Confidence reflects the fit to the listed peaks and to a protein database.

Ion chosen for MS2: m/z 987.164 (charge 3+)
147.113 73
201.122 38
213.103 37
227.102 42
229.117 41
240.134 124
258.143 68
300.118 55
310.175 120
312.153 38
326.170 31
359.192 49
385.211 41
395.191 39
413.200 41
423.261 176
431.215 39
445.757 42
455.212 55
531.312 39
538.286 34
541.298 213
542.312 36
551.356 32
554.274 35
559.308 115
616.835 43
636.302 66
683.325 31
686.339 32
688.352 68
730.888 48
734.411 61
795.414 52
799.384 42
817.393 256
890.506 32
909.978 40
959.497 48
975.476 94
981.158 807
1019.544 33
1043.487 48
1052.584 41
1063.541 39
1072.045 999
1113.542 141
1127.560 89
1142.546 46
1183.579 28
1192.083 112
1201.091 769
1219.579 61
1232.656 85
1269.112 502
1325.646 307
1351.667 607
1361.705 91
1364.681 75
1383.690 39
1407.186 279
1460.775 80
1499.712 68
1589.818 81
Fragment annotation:
147.11: y1
201.12: internal-SI
227.10: internal-EP
229.12: internal-EV
240.13: b2-H2O
258.14: b2
310.18: y2
312.15: internal-PVD
326.17: internal-PEV
359.19: b3
423.26: y3
431.22: internal-ETSI
445.76: y7²⁺
455.21: internal-EPEV
531.31: a5
538.29: y4
541.30: b5-H2O
559.31: b5
616.84: y10²⁺
636.30: b11²⁺
683.33: internal-PEVEVE
688.35: b6
730.89: y12²⁺
734.41: y6
795.41: y13²⁺
799.38: b7-H2O
817.39: b7
890.51: y7
981.16: p-H2O³⁺
1019.54: y8
1043.49: b9
1063.54: y18-NH3²⁺
1072.05: y18²⁺
1113.54: b19²⁺
1127.56: y19-H2O²⁺
1142.55: b10
1192.08: y20-H2O²⁺
1201.09: y20²⁺
1232.66: y10
1269.11: b22²⁺
1325.65: b23²⁺
1351.67: y23²⁺
1361.71: y11
1407.19: b24²⁺
1460.78: y12
1499.71: b13
1589.82: y13
Match: KETSIEEPEVEVEVENVERPVDLYK (near certain)
Cleavages seen: 19 of 24; Neutral mass: 2958.470 Da; Order not fixed by the main ion series: K1-E2, S4-I5, P8-E9, N16-V17, P20-V21

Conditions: The analysed material came from Arabidopsis thaliana. Sample details: material: cell suspension culture; extract: GSrhino affinity purification, on-bead digest. The digesting enzyme was trypsin. MS instrument: Q Exactive.